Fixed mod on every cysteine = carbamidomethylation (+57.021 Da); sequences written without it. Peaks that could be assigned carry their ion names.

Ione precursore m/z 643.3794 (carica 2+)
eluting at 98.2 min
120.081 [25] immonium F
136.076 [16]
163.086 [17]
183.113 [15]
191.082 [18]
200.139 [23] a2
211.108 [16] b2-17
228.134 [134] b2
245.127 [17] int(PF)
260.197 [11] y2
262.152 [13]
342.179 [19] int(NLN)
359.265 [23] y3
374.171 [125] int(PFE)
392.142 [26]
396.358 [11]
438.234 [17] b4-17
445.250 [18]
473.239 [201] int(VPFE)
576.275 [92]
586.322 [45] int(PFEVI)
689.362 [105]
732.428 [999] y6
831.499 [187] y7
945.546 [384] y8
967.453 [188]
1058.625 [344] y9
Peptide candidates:
- INLNVPFEVIK	99%
Modifications: none
Calculated monoisotopic mass: 1284.7442 Da
Matched intensity: 83%
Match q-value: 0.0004
From protein: GTP:AMP phosphotransferase AK3, mitochondrial (AK3, Q9UIJ7)
Protein positions: 112-122
Species: Homo sapiens
Specificity: one end was not made by the enzyme
Stretches of unproven order: I1-N2, P6-E8, I10-K11

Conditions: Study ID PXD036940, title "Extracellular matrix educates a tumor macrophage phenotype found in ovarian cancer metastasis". The analysed material came from Homo sapiens. Recorded for this sample: clinical group: ovarian cancer metastasis; extract: ECM enrichment, urea solubilization, trypsin digest. Enzyme used for proteolysis: trypsin. Analysis was carried out on Q Exactive.